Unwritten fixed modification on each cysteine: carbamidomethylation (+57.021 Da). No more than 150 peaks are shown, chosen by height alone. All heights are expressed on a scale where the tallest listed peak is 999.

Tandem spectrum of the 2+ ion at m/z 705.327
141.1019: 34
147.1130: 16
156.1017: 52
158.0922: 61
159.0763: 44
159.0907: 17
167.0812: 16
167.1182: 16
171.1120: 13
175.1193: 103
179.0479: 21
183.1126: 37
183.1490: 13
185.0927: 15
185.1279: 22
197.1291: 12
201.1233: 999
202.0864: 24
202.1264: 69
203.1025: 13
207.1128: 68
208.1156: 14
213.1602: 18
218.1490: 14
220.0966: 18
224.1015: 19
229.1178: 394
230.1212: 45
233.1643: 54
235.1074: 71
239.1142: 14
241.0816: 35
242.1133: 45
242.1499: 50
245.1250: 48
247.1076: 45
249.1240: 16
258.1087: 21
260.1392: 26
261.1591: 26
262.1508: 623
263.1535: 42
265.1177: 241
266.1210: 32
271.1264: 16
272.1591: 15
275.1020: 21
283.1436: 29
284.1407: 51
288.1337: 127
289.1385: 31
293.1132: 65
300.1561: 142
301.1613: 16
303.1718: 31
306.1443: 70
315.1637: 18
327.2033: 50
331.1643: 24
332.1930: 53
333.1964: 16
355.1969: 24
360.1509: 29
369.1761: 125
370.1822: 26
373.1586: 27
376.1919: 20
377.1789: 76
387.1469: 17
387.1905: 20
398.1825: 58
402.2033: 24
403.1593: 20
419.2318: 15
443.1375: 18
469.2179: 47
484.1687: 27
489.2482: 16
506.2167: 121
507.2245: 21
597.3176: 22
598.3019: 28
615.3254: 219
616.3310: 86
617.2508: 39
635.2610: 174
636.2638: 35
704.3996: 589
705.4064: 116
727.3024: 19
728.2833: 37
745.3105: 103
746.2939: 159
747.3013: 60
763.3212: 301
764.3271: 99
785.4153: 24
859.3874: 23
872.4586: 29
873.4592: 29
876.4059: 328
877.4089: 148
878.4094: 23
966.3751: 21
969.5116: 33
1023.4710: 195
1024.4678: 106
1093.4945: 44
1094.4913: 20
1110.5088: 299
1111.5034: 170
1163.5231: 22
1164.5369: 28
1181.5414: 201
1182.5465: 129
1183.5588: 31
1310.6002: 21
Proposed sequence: DIASFIQEEDSR (very likely, 90%)
Modified residues: none | Calculated mass: 1408.6470 Da | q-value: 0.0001 | Source protein: 3-isopropylmalate dehydratase (MMYC01_204862, A0A175W5R4) | Observed mass: 1408.639 Da | Order not fixed by the main ion series: D1-I2
Matched peaks: y1 (175.1193), y2 (262.1508), y3 (377.1789), y4 (506.2167), y5 (635.2610), y6 (763.3212), y7 (876.4059), y8 (1023.4710), y9 (1110.5088), y10 (1181.5414), b2 (229.1178), b3 (300.1561), b4 (387.1905), y1-NH3 (158.0922), y2-NH3 (245.1250), y3-NH3 (360.1509), y5-H2O (617.2508), y6-H2O (745.3105), y6-NH3 (746.2939), y6-H2O²⁺ (373.1586), y7-NH3 (859.3874), y9-NH3 (1093.4945), y10-H2O (1163.5231), b4-H2O (369.1761), a2 (201.1233), a3 (272.1591), AS internal (159.0763), IA internal (185.1279), SF-CO internal (207.1128), FI-CO internal (233.1643), SF internal (235.1074), IQ internal (242.1499), QE internal (258.1087), FI internal (261.1591), ASF-H2O internal (288.1337), ASF internal (306.1443), IASF internal (419.2318), a2+i (202.1264), SF-CO internal+i (208.1156), b2+i (230.1212), y2+i (263.1535), ASF-H2O internal+i (289.1385), b3+i (301.1613), b4-H2O+i (370.1822), y4+i (507.2245), y5+i (636.2638), y6-NH3+i (747.3013), y6+i (764.3271), y7+i (877.4089), y7+2i (878.4094), y8+i (1024.4678), y9-NH3+i (1094.4913), y9+i (1111.5034), y10+i (1182.5465), y10+2i (1183.5588)
Probable second peptide in the scan: EYFPSGIPWNAK (2+, m/z 704.85): y1 (147.1130), y2 (218.1490), b2 (293.1132), y3 (332.1930), y5 (615.3254), y8 (872.4586), y9 (969.5116)

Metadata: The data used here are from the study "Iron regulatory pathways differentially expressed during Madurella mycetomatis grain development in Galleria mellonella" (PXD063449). The origin of the sample is Madurella mycetomatis. The sample: strain: MM55; material: mycelia; treatment: iron limitation; time: 7 days; medium: iron-deplete yeast nitrogen base with glucose and glutamine, pH 6.5; extract: SDS lysate, FASP tryptic digest. The peptides come from proteins digested with trypsin. MS instrument: Q Exactive | fragmentation: HCD.